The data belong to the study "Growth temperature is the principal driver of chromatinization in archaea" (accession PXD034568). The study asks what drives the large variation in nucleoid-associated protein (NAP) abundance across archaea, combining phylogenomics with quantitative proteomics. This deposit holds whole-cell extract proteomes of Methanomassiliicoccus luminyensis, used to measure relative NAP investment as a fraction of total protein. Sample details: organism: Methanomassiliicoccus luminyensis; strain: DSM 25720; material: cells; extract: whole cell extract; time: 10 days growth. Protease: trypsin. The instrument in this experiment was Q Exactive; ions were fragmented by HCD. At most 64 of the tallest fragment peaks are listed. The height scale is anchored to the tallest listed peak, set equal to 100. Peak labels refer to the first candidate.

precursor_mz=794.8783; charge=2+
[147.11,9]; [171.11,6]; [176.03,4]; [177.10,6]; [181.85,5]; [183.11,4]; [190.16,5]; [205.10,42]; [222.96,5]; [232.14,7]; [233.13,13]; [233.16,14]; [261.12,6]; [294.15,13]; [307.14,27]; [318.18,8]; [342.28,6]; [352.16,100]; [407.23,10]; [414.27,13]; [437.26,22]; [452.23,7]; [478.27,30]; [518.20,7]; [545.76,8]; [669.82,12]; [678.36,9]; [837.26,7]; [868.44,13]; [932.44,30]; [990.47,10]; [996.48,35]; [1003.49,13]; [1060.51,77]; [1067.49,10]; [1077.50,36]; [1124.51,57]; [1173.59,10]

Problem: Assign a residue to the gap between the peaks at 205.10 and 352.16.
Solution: Between the peaks lies a gap of 147.06, matching phenylalanine (F), for which the residue mass is 147.07.

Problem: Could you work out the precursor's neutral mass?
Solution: A neutral mass of 1587.742 Da follows from (m/z − 1.00728) × 2.

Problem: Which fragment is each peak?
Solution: 147.11 = y1, 171.11 = int IG, 177.10 = a2, 205.10 = b2, 261.12 = int LM(+15.99), 294.15 = y2, 318.18 = int GFI, 352.16 = b3, 407.23 = y3, 414.27 = y4-CH4SO, 478.27 = y4, 932.44 = y9-CH4SO, 1003.49 = y10-CH4SO, 1060.51 = y11-CH4SO, 1067.49 = y10, 1124.51 = y11, 1173.59 = y12-CH4SO

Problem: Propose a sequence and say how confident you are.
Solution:
  FGFIGAGNM(+15.99)AEALM(+15.99)K	0.99

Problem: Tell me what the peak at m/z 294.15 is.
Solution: m/z 294.15 represents y2, namely the last 2 residues (MK), charge 1+.

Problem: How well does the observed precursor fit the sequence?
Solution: The m/z calculates to 794.8785, so the error is -0.3 ppm.

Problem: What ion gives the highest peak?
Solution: m/z 352.16 = b3; the first 3 residues (FGF), charge 1+.